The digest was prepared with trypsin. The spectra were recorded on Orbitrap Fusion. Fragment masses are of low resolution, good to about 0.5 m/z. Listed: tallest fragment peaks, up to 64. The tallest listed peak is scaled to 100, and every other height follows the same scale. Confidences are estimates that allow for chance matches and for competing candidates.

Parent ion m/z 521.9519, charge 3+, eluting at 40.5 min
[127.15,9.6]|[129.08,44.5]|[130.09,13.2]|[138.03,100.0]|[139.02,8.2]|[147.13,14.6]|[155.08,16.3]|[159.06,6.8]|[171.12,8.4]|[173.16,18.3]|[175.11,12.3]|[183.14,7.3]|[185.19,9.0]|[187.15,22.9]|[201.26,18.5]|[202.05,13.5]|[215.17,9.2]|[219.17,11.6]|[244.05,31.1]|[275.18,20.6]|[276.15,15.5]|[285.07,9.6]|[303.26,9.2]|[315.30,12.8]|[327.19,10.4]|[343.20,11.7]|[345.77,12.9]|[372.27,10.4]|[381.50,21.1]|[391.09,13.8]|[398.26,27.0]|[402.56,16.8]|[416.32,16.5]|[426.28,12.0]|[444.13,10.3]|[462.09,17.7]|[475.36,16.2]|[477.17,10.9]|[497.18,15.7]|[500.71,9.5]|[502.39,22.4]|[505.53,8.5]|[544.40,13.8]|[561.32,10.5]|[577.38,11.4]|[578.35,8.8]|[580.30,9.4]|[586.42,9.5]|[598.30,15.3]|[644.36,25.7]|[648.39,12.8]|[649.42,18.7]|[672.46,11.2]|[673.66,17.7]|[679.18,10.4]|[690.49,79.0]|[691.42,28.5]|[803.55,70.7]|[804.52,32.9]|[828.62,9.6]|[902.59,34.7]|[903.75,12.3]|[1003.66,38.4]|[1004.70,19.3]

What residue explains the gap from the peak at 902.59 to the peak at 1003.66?
It works out to 101.07, which fits threonine (T) (residue mass 101.05).

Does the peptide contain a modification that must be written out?
Yes. Modification entry: oxidation on M2.

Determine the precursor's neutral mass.
M = (m/z − 1.00728) × 3 = 1562.834 Da.

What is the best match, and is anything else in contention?
AM[Oxidation]GADVTVLSQSLKK - high

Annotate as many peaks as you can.
129.08	y(1)-H2O
138.03	y(2)++
147.13	y(1)
219.17	b(2)
275.18	y(2)
345.77	y(6)++
381.50	b(8)++
402.56	y(7)++
475.36	y(4)
502.39	y(9)++
561.32	b(6)
586.42	y(5)-NH3
672.46	y(6)-H2O
673.66	y(13)++
690.49	y(6)
691.42	y(6) 13C
803.55	y(7)
804.52	y(7) 13C
902.59	y(8)
903.75	y(8) 13C
1003.66	y(9)
1004.70	y(9) 13C

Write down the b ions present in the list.
b2, b6 and b8.

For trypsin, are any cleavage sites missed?
1: after K14.

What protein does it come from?
NADP-dependent alcohol dehydrogenase C 1 (adhc1, P0CH36), residues 197 to 211.

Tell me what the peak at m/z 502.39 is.
m/z 502.39 is assigned as y(9)++, that is, the last 9 residues (TVLSQSLKK), charge 2+.